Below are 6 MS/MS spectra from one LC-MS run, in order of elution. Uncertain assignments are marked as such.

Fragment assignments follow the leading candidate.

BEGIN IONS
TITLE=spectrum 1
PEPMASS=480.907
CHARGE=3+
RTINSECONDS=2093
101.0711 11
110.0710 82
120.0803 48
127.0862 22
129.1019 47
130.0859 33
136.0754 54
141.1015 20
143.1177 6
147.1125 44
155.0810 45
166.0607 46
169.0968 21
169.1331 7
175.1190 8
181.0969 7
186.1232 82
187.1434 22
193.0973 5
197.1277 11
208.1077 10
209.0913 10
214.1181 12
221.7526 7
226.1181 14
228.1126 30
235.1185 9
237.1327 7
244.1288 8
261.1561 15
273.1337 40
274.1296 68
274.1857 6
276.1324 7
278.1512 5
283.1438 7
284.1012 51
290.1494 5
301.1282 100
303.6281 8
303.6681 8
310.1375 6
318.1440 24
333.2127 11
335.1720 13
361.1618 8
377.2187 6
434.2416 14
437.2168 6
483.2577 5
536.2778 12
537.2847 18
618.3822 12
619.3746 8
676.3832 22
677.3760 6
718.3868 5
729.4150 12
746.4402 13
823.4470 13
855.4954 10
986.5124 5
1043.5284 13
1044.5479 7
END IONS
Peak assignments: {"y1": 147.1125, "y2": 278.1512, "y3": 335.1720, "y4": 434.2416, "y6": 676.3832, "y7": 823.4470, "y8": 986.5124, "y9": 1043.5284, "b2": 301.1282, "y1-H2O": 129.1019, "y1-NH3": 130.0859, "y3-NH3": 318.1440, "a2": 273.1337, "immonium H": 110.0710, "immonium F": 120.0803, "immonium Y": 136.0754}
Match: YHPGYFGK[Carbamidomethyl]VGMK (0.75); alternatively none of these (0.25)

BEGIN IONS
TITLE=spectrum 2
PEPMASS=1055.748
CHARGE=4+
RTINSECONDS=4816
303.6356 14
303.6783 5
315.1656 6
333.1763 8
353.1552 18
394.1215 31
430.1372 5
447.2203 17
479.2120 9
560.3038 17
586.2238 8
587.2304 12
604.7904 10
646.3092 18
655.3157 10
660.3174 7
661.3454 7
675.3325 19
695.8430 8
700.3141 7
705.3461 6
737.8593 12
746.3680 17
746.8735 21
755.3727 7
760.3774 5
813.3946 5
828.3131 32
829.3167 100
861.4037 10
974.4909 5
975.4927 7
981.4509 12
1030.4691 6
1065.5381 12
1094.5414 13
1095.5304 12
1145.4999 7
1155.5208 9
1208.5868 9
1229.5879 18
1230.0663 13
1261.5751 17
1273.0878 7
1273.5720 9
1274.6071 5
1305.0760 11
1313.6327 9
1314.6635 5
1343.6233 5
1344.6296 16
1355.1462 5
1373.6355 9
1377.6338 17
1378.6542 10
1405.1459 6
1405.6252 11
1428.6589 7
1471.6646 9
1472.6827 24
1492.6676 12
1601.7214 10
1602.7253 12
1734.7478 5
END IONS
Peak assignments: {"y3": 333.1763, "y4": 447.2203, "y5": 560.3038, "y6": 675.3325, "y7": 861.4037, "y8": 974.4909, "y12": 1377.6338, "y13": 1492.6676, "y22^2+": 1155.5208, "y24^2+": 1261.5751, "y25^2+": 1305.0760, "y27^2+": 1405.1459, "b3": 353.1552, "b6": 660.3174, "b9": 981.4509, "b10": 1094.5414, "b11": 1208.5868, "b11^2+": 604.7904, "b12^2+": 655.3157, "b14^2+": 755.3727, "y3-H2O": 315.1656, "y25-CH4SO^2+": 1273.0878, "b12-H2O^2+": 646.3092, "b13-H2O^2+": 695.8430, "b14-H2O^2+": 746.3680, "b14-NH3^2+": 746.8735, "y8 isotope": 975.4927}
Match: TNHIGHTGYLNTVTVSPDGSLC[Carbamidomethyl]ASGGKDGQAM[Oxidation]LWDLNEGK isolated at M+3 (0.90)
Share of listed intensity explained: 40% | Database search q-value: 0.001 | Order not shown by the fragments: T1-H3, I4-H6, T7-Y9, P17-D18, G19-K27, G29-M32, E38-K40

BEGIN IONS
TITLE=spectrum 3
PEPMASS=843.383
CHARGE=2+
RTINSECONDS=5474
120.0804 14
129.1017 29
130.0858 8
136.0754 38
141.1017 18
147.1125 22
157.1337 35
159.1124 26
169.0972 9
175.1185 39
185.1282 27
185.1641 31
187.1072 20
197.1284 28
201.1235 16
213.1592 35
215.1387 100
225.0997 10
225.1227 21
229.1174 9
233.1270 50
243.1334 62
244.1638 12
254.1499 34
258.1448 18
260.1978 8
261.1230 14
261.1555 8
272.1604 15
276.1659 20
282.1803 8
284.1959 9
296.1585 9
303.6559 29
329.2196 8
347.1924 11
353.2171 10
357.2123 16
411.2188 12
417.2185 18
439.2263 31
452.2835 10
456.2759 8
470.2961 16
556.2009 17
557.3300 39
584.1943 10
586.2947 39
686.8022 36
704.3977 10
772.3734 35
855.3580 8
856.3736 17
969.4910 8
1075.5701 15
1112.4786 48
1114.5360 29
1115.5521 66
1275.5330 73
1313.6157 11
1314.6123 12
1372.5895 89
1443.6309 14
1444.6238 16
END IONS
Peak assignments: {"y1": 175.1185, "y2": 276.1659, "y3": 439.2263, "y4": 586.2947, "y5": 772.3734, "y8": 1112.4786, "y9": 1275.5330, "y10": 1372.5895, "y10^2+": 686.8022, "y11": 1443.6309, "b2": 243.1334, "b4": 411.2188, "b2-H2O": 225.1227, "b3-H2O": 296.1585, "a2": 215.1387, "internal AP-CO": 141.1017, "internal LA-CO": 157.1337, "internal AP": 169.0972, "internal LA": 185.1282, "internal PY-CO": 233.1270, "internal PY": 261.1230, "internal LAP": 282.1803, "immonium F": 120.0804, "immonium Y": 136.0754, "y11 isotope": 1444.6238}
Match: ELAPYD[Dehydrated]ENWFYTR (0.75); alternatively ELAPYDE[Dehydrated]NWFYTR (0.10)

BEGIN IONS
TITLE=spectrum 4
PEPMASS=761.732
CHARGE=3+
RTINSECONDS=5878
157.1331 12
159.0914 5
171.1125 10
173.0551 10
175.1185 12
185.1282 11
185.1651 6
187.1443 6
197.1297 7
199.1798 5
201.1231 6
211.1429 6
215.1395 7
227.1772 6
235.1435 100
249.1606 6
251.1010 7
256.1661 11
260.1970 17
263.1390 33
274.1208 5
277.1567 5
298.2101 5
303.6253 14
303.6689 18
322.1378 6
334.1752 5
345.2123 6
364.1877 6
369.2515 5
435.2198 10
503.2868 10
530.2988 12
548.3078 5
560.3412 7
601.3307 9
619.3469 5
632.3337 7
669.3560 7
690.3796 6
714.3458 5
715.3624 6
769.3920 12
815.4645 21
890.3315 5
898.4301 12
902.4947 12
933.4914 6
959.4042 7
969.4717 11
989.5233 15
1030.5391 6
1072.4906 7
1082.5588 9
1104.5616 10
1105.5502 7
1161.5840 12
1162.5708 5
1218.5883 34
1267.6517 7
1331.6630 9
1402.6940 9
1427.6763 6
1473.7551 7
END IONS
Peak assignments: {"y2": 260.1970, "y10": 1104.5616, "y11": 1161.5840, "y12": 1218.5883, "y13": 1331.6630, "y14": 1402.6940, "y15": 1473.7551, "b2": 263.1390, "b3": 334.1752, "a2": 235.1435, "internal LAA": 256.1661, "internal LLA": 298.2101, "internal ASY": 322.1378, "internal SYL": 364.1877, "internal LLAA": 369.2515}
Match: YVASYLLAALGGNSSPSAK[Carboxymethyl]DIK (0.35); alternatively none of these (0.65)

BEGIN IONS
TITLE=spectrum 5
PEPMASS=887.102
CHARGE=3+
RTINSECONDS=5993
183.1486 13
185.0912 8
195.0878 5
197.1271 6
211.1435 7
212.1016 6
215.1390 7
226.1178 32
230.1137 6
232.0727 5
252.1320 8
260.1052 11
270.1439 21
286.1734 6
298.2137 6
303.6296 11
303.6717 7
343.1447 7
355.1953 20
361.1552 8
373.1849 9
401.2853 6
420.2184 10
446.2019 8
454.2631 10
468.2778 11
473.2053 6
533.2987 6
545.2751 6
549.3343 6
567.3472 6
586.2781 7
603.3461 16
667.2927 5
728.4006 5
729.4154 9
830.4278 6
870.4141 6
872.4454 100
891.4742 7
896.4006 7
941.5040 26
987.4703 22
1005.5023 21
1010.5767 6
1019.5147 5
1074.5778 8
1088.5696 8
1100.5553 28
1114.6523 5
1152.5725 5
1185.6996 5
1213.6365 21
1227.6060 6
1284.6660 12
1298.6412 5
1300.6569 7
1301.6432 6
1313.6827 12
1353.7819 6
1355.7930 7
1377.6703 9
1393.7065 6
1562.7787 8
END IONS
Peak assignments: {"y4": 420.2184, "y5": 533.2987, "y9": 1005.5023, "y10": 1152.5725, "y12": 1377.6703, "y23^2+": 1301.6432, "b2": 195.0878, "b6": 667.2927, "b8": 896.4006, "y9-CH4SO": 941.5040, "y10-CH4SO": 1088.5696, "y12-CH4SO": 1313.6827}
Match: GHNGW[Oxidation]VTQIATTPQFPDM[Oxidation]ILSASR (0.35); alternatively none of these (0.65)

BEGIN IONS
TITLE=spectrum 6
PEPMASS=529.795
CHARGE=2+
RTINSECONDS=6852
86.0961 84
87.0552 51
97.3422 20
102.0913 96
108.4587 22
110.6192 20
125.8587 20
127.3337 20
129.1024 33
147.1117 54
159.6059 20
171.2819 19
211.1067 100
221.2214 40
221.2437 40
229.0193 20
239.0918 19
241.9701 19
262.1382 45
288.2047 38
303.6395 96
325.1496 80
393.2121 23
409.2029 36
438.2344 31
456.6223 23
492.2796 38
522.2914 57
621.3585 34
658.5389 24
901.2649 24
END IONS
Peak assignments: {"y1": 147.1117, "y2": 262.1382, "y3": 409.2029, "y4": 522.2914, "y5": 621.3585, "b2": 211.1067, "b3": 325.1496, "b4": 438.2344, "y1-H2O": 129.1024, "immonium L/I": 86.0961, "immonium N": 87.0552}
Match: LN[Ammonia-loss]NLVLFDK (0.65); alternatively LNN[Ammonia-loss]LVLFDK (0.05); alternatively none of these (0.30)

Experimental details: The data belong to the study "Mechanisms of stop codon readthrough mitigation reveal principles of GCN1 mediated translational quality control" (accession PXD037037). The study covers Caenorhabditis elegans and Homo sapiens. Proteolysis: trypsin. Tandem mass spectra were obtained on Q Exactive HF by means of HCD fragmentation.